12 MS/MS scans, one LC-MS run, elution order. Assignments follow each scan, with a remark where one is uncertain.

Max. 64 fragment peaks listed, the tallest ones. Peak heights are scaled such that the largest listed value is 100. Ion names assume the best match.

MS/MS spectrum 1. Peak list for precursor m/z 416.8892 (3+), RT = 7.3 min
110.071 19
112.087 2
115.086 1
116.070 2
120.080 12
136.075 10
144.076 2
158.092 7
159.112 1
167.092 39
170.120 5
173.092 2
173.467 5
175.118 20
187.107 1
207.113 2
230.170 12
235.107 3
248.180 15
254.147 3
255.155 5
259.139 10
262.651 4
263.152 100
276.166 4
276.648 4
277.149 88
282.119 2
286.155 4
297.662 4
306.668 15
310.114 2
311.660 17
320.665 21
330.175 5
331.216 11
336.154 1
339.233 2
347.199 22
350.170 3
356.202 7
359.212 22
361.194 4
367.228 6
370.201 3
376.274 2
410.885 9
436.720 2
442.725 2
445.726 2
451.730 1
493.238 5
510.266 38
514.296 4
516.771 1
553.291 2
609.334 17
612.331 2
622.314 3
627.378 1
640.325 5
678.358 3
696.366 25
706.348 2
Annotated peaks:
ion	m/z
y1	175.118
y2	276.166
y3	347.199
y4	510.266
y5	609.334
y6	696.366
y7²⁺	445.726
b1	359.212
b2	553.291
b2²⁺	277.149
b3	640.325
b3²⁺	320.665
b4²⁺	370.201
b5²⁺	451.730
y1-NH3	158.092
y2-NH3	259.139
y3-NH3	330.175
y4-NH3	493.238
y6-H2O	678.358
y7-H2O²⁺	436.720
b3-H2O	622.314
b3-H2O²⁺	311.660
b4-H2O²⁺	361.194
b5-H2O²⁺	442.725
a1	331.216
a3	612.331
prec-H2O³⁺	410.885
int(SV-CO)	159.112
int(AT)	173.092
int(SV)	187.107
int(YA-CO)	207.113
int(YA)	235.107
int(H(cam)S)	282.119
int(YAT)	336.154
int(SVY)	350.170
imm. H	110.071
imm. R-NH3	112.087
imm. Y	136.075
intact tag	230.170
Hits:
1) (tmt)-EH(cam)SVYATR - high, 90%

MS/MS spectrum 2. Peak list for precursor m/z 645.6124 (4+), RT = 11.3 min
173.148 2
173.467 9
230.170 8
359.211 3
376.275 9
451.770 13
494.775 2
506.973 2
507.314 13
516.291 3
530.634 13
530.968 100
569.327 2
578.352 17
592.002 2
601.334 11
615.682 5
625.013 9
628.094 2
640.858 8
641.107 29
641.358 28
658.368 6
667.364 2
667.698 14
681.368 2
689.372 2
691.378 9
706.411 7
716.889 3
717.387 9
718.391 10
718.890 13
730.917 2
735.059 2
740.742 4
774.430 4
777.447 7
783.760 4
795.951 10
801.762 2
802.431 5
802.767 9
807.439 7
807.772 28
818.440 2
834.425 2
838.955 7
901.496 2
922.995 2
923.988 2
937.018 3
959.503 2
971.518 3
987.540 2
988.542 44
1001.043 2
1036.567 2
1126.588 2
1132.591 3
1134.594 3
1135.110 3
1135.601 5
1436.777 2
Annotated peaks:
ion	m/z
y1	376.275
y2	507.314
y3	578.352
y4	706.411
y5	777.447
y7	988.542
y7²⁺	494.775
y9²⁺	730.917
y10²⁺	774.430
y11²⁺	838.955
y14³⁺	740.742
b1	359.211
b4²⁺	451.770
b5²⁺	516.291
b8²⁺	795.951
b8³⁺	530.968
b10²⁺	901.496
b10³⁺	601.334
b11²⁺	937.018
b11³⁺	625.013
b12²⁺	1001.043
b12³⁺	667.698
b13²⁺	1036.567
b13³⁺	691.378
b14³⁺	735.059
y7-NH3	971.518
prec-H2O⁴⁺	640.858
prec-NH3⁴⁺	641.107
intact tag	230.170
prec-NH3⁴⁺+i	641.358
Hits:
1) (tmt)-EAK(tmt)DESK(tmt)DPNAQAMK(tmt) with an M+1 precursor - very high, 99%

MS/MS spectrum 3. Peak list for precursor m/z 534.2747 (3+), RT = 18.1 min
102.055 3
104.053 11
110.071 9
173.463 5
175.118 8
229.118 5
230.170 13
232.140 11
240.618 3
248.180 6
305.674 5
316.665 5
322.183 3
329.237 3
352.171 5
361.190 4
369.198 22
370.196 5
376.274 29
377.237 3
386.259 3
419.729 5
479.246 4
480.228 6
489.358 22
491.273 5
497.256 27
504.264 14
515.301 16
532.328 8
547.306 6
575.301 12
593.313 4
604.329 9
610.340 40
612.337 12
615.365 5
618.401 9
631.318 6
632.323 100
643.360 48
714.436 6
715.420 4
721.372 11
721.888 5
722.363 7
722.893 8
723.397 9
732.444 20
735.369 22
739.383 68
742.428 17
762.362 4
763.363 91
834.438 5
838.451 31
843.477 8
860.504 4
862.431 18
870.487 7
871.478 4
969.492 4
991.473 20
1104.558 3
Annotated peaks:
ion	m/z
y1	175.118
y2	232.140
y3	369.198
y4	497.256
y5	610.340
y5²⁺	305.674
y6	739.383
y6²⁺	370.196
y7	838.451
y7²⁺	419.729
y8	969.492
b2	504.264
b3	575.301
b4	632.323
b5	763.363
b6	862.431
b7	991.473
b8	1104.558
y3-NH3	352.171
y4-H2O	479.246
y4-NH3	480.228
y4-NH3²⁺	240.618
y5-NH3	593.313
y6-H2O	721.372
y6-NH3	722.363
y6-H2O²⁺	361.190
a3	547.306
a4	604.329
a5	735.369
a6	834.438
int(VE)	229.118
imm. E	102.055
imm. M	104.053
imm. H	110.071
intact tag	230.170
Hits:
1) (tmt)-Q(-nh3)YAGMVELQHGR - moderate, 75%

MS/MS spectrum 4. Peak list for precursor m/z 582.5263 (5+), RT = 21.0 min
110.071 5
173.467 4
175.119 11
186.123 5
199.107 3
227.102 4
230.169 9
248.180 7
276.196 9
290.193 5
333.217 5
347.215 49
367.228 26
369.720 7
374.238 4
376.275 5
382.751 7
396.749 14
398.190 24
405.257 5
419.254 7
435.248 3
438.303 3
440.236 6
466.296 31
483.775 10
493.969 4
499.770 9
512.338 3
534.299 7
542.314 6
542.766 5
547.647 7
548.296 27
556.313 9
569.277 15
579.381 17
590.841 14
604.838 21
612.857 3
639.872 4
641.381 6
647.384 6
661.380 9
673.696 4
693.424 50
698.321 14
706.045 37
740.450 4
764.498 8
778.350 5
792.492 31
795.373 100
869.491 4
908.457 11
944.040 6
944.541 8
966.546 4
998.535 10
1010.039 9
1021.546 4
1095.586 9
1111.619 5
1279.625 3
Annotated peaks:
ion	m/z
y1	175.119
y3	440.236
y4	569.277
y5	698.321
y6	795.373
y6²⁺	398.190
y7	908.457
y8	1021.546
y10	1279.625
y15²⁺	1010.039
y15³⁺	673.696
y16³⁺	706.045
b1	367.228
b2	466.296
b3	579.381
b3²⁺	290.193
b4	693.424
b4²⁺	347.215
b5	792.492
b5²⁺	396.749
b13²⁺	944.040
y6-NH3	778.350
a2	438.303
a5	764.498
int(PE-CO)	199.107
int(PE)	227.102
int(PGK(tmt))	512.338
int(PGK(tmt)E)	641.381
int(PGK(tmt)EV)	740.450
int(PGK(tmt)EVE)	869.491
imm. H	110.071
intact tag	230.169
b13²⁺+i	944.541
Hits:
1) (tmt)-HVINVPPGK(tmt)EVEELLPEEQHR with an M+1 precursor - very high, 99%

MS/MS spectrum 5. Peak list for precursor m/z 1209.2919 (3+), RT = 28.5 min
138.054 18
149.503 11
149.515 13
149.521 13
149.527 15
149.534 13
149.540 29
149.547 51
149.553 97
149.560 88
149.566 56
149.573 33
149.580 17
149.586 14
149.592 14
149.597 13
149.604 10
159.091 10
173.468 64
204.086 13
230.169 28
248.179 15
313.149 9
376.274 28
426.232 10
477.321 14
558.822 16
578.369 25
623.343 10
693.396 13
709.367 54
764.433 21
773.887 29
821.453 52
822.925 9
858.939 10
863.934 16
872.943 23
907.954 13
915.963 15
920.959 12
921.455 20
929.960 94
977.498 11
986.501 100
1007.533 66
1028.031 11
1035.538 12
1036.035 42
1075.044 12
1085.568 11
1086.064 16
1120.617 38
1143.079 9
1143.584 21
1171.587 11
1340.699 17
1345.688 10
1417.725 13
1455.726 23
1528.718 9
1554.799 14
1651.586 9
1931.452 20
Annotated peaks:
ion	m/z
y1	376.274
y2	477.321
y3	578.369
y4	693.396
y5	764.433
y6	821.453
y7	1007.533
y8	1120.617
y10	1340.699
y11	1455.726
y12	1554.799
b7²⁺	558.822
b8²⁺	623.343
b10	1417.725
b10²⁺	709.367
b11²⁺	773.887
b13²⁺	872.943
b14²⁺	929.960
b15²⁺	986.501
b16²⁺	1036.035
b17²⁺	1085.568
b18²⁺	1143.079
b19²⁺	1171.587
b13-H2O²⁺	863.934
b14-H2O²⁺	920.959
b15-H2O²⁺	977.498
int(PTN)	313.149
int(PTNI)	426.232
imm. W	159.091
intact tag	230.169
b14-H2O²⁺+i	921.455
b17²⁺+i	1086.064
b18²⁺+i	1143.584
Hits:
1) (tmt)-K(tmt)GSQGAEEGDEPTNIVVDGYIWGADTTK(tmt) with an M+1 precursor - very high, 99%

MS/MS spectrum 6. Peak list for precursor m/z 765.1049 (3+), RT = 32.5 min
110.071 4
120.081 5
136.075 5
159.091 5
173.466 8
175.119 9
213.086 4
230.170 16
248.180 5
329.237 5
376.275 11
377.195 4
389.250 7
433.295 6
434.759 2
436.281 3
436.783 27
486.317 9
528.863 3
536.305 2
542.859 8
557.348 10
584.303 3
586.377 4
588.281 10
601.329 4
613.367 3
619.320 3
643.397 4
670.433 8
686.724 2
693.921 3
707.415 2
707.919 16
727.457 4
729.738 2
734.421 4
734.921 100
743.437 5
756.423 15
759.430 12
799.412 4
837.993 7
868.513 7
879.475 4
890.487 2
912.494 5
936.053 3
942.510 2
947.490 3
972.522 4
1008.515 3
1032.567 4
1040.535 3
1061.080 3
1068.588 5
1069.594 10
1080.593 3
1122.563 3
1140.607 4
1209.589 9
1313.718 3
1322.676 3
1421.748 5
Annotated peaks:
ion	m/z
y1	175.119
y3	377.195
y5	619.320
y7	879.475
y8	1008.515
y9	1122.563
y10	1209.589
y11	1322.676
y12	1421.748
b3²⁺	436.783
b4²⁺	486.317
b5²⁺	542.859
b6²⁺	586.377
b7²⁺	643.397
b8²⁺	707.919
b10²⁺	837.993
prec-NH3³⁺	759.430
imm. F	120.081
intact tag	230.170
Hits:
1) (tmt)-K(tmt)LD(cam)VISNELFIEAMR - moderate, 75%

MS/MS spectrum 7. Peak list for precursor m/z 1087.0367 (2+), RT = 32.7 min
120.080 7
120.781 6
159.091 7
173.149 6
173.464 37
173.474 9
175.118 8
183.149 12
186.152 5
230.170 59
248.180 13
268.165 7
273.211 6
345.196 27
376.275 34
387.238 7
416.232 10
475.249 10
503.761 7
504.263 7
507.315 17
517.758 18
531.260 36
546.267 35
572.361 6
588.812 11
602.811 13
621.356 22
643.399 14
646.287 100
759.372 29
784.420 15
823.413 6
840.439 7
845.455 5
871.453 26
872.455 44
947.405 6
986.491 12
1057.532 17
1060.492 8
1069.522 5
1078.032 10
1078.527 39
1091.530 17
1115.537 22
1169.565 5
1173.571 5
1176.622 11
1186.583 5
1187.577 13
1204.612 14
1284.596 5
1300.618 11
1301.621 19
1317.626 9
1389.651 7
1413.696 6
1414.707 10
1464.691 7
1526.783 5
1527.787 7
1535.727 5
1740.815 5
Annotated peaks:
ion	m/z
y1	376.275
y2	507.315
y3	621.356
y4	784.420
y5	871.453
y6	1057.532
y7	1186.583
y8	1300.618
y9	1413.696
y10	1526.783
b1	345.196
b2	416.232
b3	531.260
b4	646.287
b5	759.372
b6	872.455
b7	986.491
b8	1115.537
b9	1301.621
b9-NH3	1284.596
prec-NH3²⁺	1078.032
imm. W	159.091
intact tag	230.170
prec-NH3²⁺+i	1078.527
y7+i	1187.577
y9+i	1414.707
y10+i	1527.787
Hits:
1) (tmt)-DADDILNEWSYNMK(tmt) with an M+1 precursor - very high, 99%

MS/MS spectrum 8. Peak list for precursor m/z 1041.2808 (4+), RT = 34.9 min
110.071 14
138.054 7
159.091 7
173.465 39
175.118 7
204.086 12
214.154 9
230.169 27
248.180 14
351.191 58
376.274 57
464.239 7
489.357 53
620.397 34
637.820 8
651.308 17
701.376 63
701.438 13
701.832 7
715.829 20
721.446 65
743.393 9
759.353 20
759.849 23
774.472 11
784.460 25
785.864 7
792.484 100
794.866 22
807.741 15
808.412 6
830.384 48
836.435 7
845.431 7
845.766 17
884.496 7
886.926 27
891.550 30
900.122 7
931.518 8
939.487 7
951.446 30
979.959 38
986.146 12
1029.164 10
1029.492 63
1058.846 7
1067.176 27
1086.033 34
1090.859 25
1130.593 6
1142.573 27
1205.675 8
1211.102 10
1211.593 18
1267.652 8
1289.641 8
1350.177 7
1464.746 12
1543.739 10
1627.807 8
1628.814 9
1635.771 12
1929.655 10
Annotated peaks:
ion	m/z
y1	376.274
y2	489.357
y3	620.397
y4	721.446
y5	792.484
y6	891.550
y9	1205.675
y12	1464.746
y13	1627.807
y15²⁺	939.487
b4	701.376
b4²⁺	351.191
b6²⁺	464.239
b10²⁺	651.308
b11²⁺	715.829
b12²⁺	759.353
b13²⁺	794.866
b14²⁺	830.384
b15²⁺	886.926
b16²⁺	951.446
b17²⁺	979.959
b18²⁺	1029.492
b19²⁺	1086.033
b20²⁺	1142.573
b21²⁺	1211.102
b21³⁺	807.741
b22²⁺	1267.652
b22³⁺	845.431
b26³⁺	986.146
b27³⁺	1029.164
b28³⁺	1067.176
b29²⁺	1635.771
b29³⁺	1090.859
y5-H2O	774.472
b13-H2O²⁺	785.864
imm. H	110.071
intact tag	230.169
b12²⁺+i	759.849
b22³⁺+i	845.766
y13+i	1628.814
Hits:
1) (tmt)-RAEDPEGTSEESAALEGVLLHIYSGDENAVATMLK(tmt) with an M+1 precursor - very high, 99%

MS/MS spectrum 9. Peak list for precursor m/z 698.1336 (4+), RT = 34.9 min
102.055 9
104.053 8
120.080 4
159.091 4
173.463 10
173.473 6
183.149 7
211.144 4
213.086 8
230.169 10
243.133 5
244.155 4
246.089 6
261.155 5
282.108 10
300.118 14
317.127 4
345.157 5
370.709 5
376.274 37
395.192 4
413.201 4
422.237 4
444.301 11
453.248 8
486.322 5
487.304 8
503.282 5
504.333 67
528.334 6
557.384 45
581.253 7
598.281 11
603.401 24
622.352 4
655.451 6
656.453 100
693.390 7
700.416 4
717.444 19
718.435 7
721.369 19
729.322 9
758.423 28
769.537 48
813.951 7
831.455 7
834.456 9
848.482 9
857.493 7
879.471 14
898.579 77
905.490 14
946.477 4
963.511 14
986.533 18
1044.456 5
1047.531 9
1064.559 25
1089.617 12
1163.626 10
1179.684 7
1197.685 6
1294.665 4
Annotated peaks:
ion	m/z
y1	376.274
y2	504.333
y3	603.401
y4	717.444
y5	848.482
y6	963.511
y7	1064.559
y8	1163.626
y9	1294.665
y15²⁺	946.477
b2	444.301
b3	557.384
b4	656.453
b5	769.537
b6	898.579
b9	1197.685
y2-H2O	486.322
y2-NH3	487.304
y2-NH3²⁺	244.155
y4-NH3	700.416
y5-NH3	831.455
y7-NH3	1047.531
b9-H2O	1179.684
int(PD)	213.086
int(IE)	243.133
int(NM)	246.089
int(PDS-H2O)	282.108
int(PDS)	300.118
int(ANM)	317.127
int(NMV)	345.157
int(PDSL)	413.201
int(PDSLAN)	598.281
imm. E	102.055
imm. M	104.053
intact tag	230.169
Hits:
1) (tmt)-TILVIEPDSLANMVTN(deam)MNVQK(tmt) - very high, 98%

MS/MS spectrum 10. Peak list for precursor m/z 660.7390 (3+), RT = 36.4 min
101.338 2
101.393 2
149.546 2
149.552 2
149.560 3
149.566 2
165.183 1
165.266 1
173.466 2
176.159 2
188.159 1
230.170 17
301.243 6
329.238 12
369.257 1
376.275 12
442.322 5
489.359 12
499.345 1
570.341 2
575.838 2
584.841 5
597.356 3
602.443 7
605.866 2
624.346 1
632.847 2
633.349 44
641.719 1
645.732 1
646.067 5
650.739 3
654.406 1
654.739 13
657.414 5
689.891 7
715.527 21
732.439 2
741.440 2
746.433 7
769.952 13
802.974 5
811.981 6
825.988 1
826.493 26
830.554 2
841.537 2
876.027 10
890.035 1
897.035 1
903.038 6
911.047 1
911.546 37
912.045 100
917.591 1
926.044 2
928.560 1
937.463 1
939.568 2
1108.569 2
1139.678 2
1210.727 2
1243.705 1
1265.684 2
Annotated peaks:
ion	m/z
y1	376.275
y2	489.359
y3	602.443
y4	715.527
y6	939.568
y8	1139.678
y8²⁺	570.341
y9	1210.727
y9²⁺	605.866
y12²⁺	741.440
y13²⁺	769.952
y14²⁺	826.493
b1	329.238
b2	442.322
b3	499.345
b5	657.414
b7	841.537
b8	928.560
b11	1265.684
y9-NH3²⁺	597.356
y12-H2O²⁺	732.439
a1	301.243
prec-H2O³⁺	654.739
intact tag	230.170
Hits:
1) (tmt)-VIGGTIASLSDLILK(tmt) + a sodium ion in place of a proton (+21.982 Da) (site open) - high, 90%

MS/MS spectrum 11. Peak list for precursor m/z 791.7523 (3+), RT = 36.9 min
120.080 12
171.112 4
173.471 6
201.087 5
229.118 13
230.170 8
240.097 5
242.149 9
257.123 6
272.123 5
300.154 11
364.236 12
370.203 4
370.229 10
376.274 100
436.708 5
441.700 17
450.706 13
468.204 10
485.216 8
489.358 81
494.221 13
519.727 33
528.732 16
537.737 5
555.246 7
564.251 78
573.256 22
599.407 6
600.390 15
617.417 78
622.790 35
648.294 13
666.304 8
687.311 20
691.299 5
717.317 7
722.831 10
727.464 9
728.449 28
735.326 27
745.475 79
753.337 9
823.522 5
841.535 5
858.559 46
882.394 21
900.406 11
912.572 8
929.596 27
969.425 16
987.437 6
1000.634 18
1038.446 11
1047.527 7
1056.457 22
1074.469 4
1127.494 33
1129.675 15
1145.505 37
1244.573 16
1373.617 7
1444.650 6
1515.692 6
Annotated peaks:
ion	m/z
y1	376.274
y2	489.358
y3	617.417
y4	745.475
y5	858.559
y6	929.596
y7	1000.634
y8	1129.675
b2	468.204
b4	666.304
b5	753.337
b6	900.406
b7	987.437
b8	1074.469
b9	1145.505
b10	1244.573
b11	1373.617
b12	1444.650
b13	1515.692
y3-H2O	599.407
y3-NH3	600.390
y4-H2O	727.464
y4-NH3	728.449
y5-NH3	841.535
y6-NH3	912.572
b2-H3PO4	370.229
b4-H2O	648.294
b5-H2O	735.326
b6-H2O	882.394
b7-H2O	969.425
b8-H2O	1056.457
b9-H3PO4	1047.527
b9-H2O	1127.494
int(AV)	171.112
int(EA)	201.087
int(VE)	229.118
int(LQ)	242.149
int(QQ)	257.123
int(EAA)	272.123
int(AVE)	300.154
imm. F	120.080
intact tag	230.170
Hits:
1) (tmt)-AS(ph)PTSFSSAVEAALQQIK(tmt) - very high, 98%

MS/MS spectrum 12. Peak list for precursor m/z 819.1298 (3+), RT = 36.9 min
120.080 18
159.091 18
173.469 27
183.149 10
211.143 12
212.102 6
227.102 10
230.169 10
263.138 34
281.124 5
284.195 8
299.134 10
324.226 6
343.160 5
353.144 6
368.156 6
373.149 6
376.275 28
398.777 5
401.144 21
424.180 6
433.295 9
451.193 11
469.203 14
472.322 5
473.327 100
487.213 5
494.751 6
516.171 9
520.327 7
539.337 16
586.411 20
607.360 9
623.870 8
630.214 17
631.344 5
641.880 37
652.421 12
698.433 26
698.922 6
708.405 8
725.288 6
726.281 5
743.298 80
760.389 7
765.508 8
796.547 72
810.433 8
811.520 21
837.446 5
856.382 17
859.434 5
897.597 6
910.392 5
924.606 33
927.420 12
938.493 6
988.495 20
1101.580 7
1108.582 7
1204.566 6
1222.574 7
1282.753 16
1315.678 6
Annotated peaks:
ion	m/z
y1	376.275
y2	539.337
y3	652.421
y4	765.508
b4	631.344
b5	760.389
b7	988.495
b8	1101.580
b10	1315.678
imm. F	120.080
intact tag	230.169
Hits:
1) (tmt)-AAMQELDLVDLNFLLYK(tmt) with an M+1 precursor - high, 90%

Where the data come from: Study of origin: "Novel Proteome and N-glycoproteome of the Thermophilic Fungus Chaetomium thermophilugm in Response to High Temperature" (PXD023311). Species sampled: Thermochaetoides thermophila. Conditions of this sample: strain: CGMCC 3.17990; material: mycelium; medium: CCM medium; time: 3 days growth; temperature: 30, 50 and 55 °C mixed in one TMT set; fraction: 11. Protein cleavage by trypsin. Measured on Q Exactive Plus (HCD).